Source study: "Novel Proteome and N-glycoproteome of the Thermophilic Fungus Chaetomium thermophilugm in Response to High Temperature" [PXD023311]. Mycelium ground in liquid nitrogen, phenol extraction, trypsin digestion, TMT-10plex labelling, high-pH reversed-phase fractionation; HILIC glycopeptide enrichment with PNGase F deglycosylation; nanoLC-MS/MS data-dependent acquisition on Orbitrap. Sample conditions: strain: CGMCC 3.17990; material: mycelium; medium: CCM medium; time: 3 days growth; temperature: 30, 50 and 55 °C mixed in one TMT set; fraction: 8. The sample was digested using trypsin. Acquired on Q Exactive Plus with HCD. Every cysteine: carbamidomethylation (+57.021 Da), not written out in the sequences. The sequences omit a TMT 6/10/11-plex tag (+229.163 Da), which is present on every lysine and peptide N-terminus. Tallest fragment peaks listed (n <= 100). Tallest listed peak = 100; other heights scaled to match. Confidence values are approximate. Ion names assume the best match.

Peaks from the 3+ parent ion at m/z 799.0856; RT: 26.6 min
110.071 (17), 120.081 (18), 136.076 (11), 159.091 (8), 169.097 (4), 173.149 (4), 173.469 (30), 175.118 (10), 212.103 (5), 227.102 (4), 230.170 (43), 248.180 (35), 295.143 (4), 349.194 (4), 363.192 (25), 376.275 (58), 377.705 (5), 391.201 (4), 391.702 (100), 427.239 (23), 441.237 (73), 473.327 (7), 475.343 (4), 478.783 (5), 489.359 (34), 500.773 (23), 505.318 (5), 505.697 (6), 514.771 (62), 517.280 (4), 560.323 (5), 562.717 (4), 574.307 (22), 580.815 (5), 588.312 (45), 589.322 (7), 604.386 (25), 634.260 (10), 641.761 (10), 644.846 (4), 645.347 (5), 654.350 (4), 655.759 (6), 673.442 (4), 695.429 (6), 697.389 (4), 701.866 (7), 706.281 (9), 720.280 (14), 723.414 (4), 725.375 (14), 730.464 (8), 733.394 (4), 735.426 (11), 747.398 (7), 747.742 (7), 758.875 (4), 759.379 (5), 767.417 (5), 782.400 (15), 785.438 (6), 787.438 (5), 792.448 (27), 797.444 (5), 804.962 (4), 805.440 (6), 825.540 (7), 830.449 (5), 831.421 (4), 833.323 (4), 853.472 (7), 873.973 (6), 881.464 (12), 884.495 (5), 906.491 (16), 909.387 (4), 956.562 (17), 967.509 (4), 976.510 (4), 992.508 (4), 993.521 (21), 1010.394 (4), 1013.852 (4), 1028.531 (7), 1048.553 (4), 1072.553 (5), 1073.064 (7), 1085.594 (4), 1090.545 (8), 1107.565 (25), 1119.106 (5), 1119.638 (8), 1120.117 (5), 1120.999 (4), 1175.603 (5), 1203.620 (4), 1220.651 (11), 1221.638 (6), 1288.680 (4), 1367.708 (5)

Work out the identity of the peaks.
110.07 immonium H, 120.08 immonium F, 230.17 whole tag, 295.14 internal FF, 363.19 b5++, 376.28 y1+, 391.70 b6++, 441.24 b7++, 489.36 y2+, 514.77 b8++, 517.28 b3+, 560.32 a4+, 588.31 b4+, 604.39 y3+, 644.85 b10++, 645.35 b10++ M+1, 701.87 b11++, 725.38 b5+, 735.43 y4+, 782.40 b6+, 792.45 y5+, 853.47 a7+, 881.46 b7+, 906.49 y6+, 993.52 y7+, 1028.53 b8+, 1090.55 y8-NH3+, 1107.57 y8+, 1175.60 b9+, 1203.62 y9-NH3+, 1220.65 y9+, 1288.68 b10+, 1367.71 y10+

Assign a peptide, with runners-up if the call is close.
#1 ETGAHGVFFLNSNGMDIK: 0.99